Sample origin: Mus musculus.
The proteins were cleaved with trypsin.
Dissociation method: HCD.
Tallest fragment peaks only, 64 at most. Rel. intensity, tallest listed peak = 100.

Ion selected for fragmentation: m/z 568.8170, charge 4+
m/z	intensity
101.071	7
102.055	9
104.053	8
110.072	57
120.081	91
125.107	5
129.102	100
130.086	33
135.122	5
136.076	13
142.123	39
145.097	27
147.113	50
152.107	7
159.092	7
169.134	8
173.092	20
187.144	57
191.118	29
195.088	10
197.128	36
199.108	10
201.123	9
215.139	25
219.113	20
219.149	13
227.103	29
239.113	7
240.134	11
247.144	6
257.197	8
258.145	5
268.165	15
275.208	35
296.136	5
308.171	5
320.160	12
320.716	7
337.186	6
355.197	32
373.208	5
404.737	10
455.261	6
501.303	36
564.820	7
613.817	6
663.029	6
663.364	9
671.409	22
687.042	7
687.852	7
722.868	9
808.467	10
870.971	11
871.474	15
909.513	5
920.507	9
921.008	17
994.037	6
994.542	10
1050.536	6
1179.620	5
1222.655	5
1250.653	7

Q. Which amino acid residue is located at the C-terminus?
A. Lysine, written K.

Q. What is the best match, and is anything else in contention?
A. ITAFVVERSFGGVTHGLPEKK
Estimated confidence: 99%

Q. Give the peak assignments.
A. 102.055 E immonium, 110.072 H immonium, 120.081 F immonium, 129.102 y1-H2O, 130.086 y1-NH3, 145.097 internal TA-CO, 147.113 y1, 173.092 internal TA, 187.144 a2, 191.118 internal AF-CO, 195.088 internal HG, 197.128 b2-H2O, 199.108 internal PE-CO, 201.123 internal VT, 215.139 b2, 219.113 internal AF, 219.149 internal FV-CO, 227.103 internal PE, 239.113 internal TH, 240.134 internal EK-H2O, 247.144 internal FV, 257.197 y2-H2O, 258.145 internal EK, 268.165 b3-H2O, 275.208 y2, 296.136 internal THG, 308.171 internal HGL, 320.160 internal TAF, 337.186 internal PEK-H2O, 355.197 internal PEK, 404.737 y7^2+, 455.261 y8^2+, 501.303 y4, 663.029 y18^3+, 663.364 y18^3+ 13C, 671.409 y6, 808.467 y7, 870.971 y16^2+, 871.474 y16^2+ 13C, 909.513 y8, 920.507 y17^2+, 921.008 y17^2+ 13C, 994.037 y18^2+, 994.542 y18^2+ 13C

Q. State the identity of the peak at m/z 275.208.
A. The peak at m/z 275.208 is assigned to y2, which represents the last 2 residues (KK), charge 1+.

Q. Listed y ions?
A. y1, y2, y4, y6, y7, y8, y16, y17 and y18.